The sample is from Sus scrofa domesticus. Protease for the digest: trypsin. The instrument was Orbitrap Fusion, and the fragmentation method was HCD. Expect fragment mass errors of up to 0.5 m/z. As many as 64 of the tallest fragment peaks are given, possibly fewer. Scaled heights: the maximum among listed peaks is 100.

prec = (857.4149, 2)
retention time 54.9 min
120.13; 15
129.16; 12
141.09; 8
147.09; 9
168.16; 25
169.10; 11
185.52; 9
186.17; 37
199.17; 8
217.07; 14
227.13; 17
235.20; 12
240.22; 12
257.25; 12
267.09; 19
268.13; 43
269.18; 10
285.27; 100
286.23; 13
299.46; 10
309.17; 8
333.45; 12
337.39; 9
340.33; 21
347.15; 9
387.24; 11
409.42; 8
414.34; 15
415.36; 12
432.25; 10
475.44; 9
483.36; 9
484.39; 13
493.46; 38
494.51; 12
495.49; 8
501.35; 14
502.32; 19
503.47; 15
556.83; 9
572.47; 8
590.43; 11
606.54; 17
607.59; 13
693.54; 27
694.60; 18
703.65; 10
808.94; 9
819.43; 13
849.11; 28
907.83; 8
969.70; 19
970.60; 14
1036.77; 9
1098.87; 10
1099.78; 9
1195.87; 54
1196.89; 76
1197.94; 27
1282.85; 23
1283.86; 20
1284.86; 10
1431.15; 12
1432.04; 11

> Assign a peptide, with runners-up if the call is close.
QGVFSPELYSIC[Carbamidomethyl]GEK
Est. probability: 99%

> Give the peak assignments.
y3 = 333.45, y4 = 493.46, y5 = 606.54, y6 = 693.54, y8 = 969.70, y9 = 1098.87, y10 = 1195.87, y11 = 1282.85, b2 = 186.17, b3 = 285.27, y4-H2O = 475.44, b4-H2O = 414.34, y4 13C = 494.51, y8 13C = 970.60, y11 13C = 1283.86

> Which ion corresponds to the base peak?
Assignment for m/z 285.27: b3, i.e. the first 3 residues (QGV), charge 1+.